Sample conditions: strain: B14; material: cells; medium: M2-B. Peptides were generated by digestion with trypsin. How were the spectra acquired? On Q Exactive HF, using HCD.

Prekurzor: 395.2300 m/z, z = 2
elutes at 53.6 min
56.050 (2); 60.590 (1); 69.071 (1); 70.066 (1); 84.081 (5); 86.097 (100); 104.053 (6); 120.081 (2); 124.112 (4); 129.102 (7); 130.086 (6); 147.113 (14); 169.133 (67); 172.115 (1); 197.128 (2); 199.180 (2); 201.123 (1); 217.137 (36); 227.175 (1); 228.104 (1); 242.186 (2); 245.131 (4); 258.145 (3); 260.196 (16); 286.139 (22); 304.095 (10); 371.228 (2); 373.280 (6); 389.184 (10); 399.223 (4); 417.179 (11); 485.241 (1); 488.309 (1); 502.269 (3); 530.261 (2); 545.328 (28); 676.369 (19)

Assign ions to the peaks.
y1 +K at 147.113; y2 +I at 260.196; y3 +I at 373.280; y4 +D at 488.309; y5 +G at 545.328; y6 +M at 676.369; b2 +LM at 245.131; b4 +GD at 417.179; b5 +I at 530.261; y1-H2O at 129.102; y1-NH3 at 130.086; y2-H2O at 242.186; a2 at 217.137; a4 at 389.184; a5 at 502.269; internal II-CO at 199.180; internal II at 227.175; internal GDI at 286.139; internal MGD at 304.095; internal GDII at 399.223; imm K-NH3 at 84.081; imm L/I at 86.097; imm M at 104.053

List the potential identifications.
LMGDIIK
Assignment confidence: confident

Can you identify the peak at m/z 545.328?
At m/z 545.328: y5, corresponding to the last 5 residues (GDIIK), charge 1+.

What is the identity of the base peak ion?
The peak at m/z 86.097 is the ion imm L/I, which here means the immonium ion of leucine or isoleucine.